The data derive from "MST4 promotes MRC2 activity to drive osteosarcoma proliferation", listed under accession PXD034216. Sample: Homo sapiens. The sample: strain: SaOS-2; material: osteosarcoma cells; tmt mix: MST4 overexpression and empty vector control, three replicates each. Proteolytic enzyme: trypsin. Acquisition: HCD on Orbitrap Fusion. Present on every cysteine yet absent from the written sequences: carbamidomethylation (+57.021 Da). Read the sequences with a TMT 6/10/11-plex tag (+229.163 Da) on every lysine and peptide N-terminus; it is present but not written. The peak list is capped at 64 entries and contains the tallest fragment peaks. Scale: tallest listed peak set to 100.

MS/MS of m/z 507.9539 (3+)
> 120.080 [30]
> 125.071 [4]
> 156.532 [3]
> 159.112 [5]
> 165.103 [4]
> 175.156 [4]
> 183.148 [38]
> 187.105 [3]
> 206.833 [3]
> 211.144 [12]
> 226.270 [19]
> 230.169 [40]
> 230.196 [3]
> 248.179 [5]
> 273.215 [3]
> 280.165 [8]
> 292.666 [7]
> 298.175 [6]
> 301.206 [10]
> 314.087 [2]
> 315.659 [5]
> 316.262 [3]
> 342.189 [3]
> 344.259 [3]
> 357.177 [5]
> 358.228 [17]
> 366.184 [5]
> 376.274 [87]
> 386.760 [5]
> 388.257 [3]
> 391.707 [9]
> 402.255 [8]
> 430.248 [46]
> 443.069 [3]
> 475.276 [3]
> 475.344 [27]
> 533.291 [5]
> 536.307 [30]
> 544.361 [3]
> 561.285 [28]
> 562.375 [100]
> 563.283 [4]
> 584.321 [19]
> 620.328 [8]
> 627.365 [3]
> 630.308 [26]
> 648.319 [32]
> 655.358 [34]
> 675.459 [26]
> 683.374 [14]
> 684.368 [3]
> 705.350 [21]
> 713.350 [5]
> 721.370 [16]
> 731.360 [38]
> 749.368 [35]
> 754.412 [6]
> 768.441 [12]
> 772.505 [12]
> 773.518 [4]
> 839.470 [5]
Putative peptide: QPEAIAFCK
Confidence in the match: 99%
Could also be: none close
Formula: C63[13C]8H114N14[15N]2O18S
Calculated mass: 1520.8427 Da
Precursor error: -1.8 ppm
Bond coverage: 7 of 8
Protein's organism: Homo sapiens
Measured neutral mass: 1520.840 Da
Residues the ladder does not order: P2-E3
What each peak is:
immonium F	120.080
cleaved tag	230.169
y3 2+	342.189
b1	358.228
y1	376.274
y2	536.307
b3	584.321
a4	627.365
b4	655.358
y3	683.374
y4	754.412
b5	768.441
b6	839.470